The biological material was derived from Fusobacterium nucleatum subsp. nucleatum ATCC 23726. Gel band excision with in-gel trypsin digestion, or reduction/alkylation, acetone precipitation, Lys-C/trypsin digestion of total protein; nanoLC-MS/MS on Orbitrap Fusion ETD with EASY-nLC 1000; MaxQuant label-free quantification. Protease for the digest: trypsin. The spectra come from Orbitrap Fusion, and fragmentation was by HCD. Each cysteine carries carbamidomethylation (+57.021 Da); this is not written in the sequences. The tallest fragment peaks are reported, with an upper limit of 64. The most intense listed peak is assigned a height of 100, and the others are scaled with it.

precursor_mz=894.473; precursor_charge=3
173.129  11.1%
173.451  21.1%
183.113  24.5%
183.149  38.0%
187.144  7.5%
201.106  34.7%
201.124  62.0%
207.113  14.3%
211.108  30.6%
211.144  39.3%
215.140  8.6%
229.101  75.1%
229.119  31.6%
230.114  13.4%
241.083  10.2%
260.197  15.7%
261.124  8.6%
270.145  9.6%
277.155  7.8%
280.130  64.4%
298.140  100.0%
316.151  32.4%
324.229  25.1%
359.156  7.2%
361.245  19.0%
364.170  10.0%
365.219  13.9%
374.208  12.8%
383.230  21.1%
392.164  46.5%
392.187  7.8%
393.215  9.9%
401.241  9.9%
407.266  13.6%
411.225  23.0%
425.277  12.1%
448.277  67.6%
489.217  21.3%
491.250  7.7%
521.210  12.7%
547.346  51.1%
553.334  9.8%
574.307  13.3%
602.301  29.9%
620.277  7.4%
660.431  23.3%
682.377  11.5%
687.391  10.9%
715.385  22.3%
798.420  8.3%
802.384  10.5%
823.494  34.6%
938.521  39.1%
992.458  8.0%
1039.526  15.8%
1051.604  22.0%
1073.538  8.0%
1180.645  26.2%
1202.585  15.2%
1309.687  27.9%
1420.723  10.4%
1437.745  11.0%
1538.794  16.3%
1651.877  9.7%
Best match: EVSIPMYPILTQEELDYIVSTIK
Confidence in the match: secure
Calculated mass: 2680.3921 Da; Bonds covered: 15 of 22; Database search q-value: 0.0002; Protein's organism: Fusobacterium nucleatum; Order not fixed by the main ion series: E1-V2, I4-I9, I22-K23
Explained peaks: 298.14 b3-H2O; 229.10 PM internal; 448.28 y4; 201.12 a2; 547.35 y5; 392.16 PMY internal; 211.14 IP internal; 938.52 y8; 183.15 IP-CO internal; 201.11 PM-CO internal; 823.49 y7; 316.15 b3; 229.12 b2; 211.11 b2-H2O; 602.30 PMYPI internal; 1309.69 y11; 1180.65 y10; 324.23 PIL internal; 660.43 y6; 411.23 b4-H2O; 715.39 PMYPIL internal; 1051.60 y9; 489.22 PMYP internal; 361.25 y3; 1538.79 y13; 260.20 y2; 230.11 TQ internal; 374.21 YPI internal; 425.28 PILT internal; 682.38 PILTQE internal; 1437.75 y12; 802.38 b7-H2O; 1420.72 y12-NH3; 401.24 IVST internal; 553.33 PILTQ internal; 1651.88 y14; 261.12 YP internal; 215.14 LT internal; 277.16 YI internal; 491.25 DYIV internal; 187.14 LT-CO internal; 359.16 TQE internal